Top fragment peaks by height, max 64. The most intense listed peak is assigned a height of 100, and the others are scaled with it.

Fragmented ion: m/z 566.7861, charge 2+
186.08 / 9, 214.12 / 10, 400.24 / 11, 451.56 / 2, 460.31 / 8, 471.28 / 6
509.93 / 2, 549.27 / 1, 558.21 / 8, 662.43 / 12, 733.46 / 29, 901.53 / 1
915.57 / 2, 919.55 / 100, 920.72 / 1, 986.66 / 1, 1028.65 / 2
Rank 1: NVWASDIEAK, very high
Mass error: +1.4 ppm
Intensity explained: 94%
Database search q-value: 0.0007
Protein's organism: Staphylococcus aureus
Residues the ladder does not order: S5-D6, I7-E8
What each peak is:
  919.55 y8
  733.46 y7
  662.43 y6
  400.24 b3
  214.12 b2
  186.08 a2
  460.31 y4
  471.28 b4
  915.57 b8
  509.93 y9++
  920.72 y8 isotope
  986.66 b9
  901.53 y8-H2O

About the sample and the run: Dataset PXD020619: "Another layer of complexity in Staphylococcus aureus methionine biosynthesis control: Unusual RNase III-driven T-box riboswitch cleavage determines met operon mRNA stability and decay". Origin (species): Staphylococcus aureus subsp. aureus str. Newman. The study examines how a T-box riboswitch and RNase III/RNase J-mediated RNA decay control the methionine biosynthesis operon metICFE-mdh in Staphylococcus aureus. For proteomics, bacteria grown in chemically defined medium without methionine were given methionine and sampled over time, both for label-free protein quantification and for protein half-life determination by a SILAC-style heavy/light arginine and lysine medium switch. Recorded for this sample: strain: Newman; material: cells; medium: chemically defined medium without methionine; treatment: methionine addition after methionine deprivation; dose: 10 mM methionine. Protein cleavage by trypsin. Fragments were measured at unit resolution, so match them within 0.5 m/z.